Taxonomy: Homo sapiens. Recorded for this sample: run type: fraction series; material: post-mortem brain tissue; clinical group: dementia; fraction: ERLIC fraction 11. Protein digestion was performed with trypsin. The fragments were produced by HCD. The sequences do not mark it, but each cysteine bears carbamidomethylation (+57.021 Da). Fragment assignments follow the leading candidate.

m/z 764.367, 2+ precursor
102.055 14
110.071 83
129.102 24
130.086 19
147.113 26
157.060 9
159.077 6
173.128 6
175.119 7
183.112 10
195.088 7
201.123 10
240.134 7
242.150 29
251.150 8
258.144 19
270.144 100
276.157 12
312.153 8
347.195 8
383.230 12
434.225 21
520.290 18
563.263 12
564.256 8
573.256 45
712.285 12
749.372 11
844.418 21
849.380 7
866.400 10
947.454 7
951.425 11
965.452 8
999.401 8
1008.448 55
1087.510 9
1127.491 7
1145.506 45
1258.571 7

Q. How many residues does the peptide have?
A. Length: 14 residues.

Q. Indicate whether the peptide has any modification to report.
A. Yes. To be listed: acetylation on the N-terminus.

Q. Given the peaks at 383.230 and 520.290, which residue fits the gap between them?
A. With a residue mass of 137.059, histidine (H) matches the gap of 137.060.

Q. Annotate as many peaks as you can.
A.
147.113 y1
276.157 y2
347.195 y3
434.225 y4
563.263 y5
749.372 y7
951.425 y9
1008.448 y10
1145.506 y11
573.256 y11^2+
157.060 b1
270.144 b2
383.230 b3
520.290 b4
866.400 b8
129.102 y1-H2O
130.086 y1-NH3
258.144 y2-H2O
1127.491 y11-H2O
564.256 y11-H2O^2+
849.380 b8-NH3
947.454 b9-H2O
242.150 a2
159.077 internal SA
195.088 internal HG
251.150 internal IH
102.055 E immonium
110.071 H immonium

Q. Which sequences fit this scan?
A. (ac)-NIIHGSDSVESAEK
Reliability: near certain, 99%

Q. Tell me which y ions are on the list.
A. y1, y2, y3, y4, y5, y7, y9, y10 and y11.